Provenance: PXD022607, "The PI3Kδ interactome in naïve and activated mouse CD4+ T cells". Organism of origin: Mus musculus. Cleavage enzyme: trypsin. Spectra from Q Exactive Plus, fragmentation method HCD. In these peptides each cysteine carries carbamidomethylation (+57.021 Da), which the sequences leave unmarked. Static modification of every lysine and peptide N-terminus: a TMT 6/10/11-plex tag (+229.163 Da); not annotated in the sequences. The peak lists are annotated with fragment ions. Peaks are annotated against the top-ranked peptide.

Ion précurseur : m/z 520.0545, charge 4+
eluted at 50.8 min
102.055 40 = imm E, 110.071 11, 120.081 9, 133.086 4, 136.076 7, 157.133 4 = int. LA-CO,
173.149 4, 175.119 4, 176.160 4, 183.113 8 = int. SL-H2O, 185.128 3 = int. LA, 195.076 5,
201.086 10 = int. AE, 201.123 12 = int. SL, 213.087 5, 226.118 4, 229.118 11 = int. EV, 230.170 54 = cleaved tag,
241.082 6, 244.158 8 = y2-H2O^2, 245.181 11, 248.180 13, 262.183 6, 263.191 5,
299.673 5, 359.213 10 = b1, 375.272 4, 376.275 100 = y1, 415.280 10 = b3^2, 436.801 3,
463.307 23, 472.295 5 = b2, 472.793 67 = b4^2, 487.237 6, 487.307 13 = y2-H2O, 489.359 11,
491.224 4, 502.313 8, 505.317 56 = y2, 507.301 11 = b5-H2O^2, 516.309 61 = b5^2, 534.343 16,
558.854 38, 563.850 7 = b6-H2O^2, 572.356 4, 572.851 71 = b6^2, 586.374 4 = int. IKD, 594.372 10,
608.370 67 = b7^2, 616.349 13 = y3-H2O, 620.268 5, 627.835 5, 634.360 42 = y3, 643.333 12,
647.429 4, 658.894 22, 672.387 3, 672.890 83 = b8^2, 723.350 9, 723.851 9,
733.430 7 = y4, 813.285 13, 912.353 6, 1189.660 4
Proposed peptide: EIKDSLAEVEEK
How sure: 99%
Mods: only the fixed ones
Elemental formula: C83[13C]12H160N17[15N]3O30
Monoisotopic mass: 2076.1923 Da
Precursor mass error: -1.6 ppm
Bonds covered: 11 of 11
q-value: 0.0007
Protein's organism: Mus musculus
Precursor neutral mass: 2076.189 Da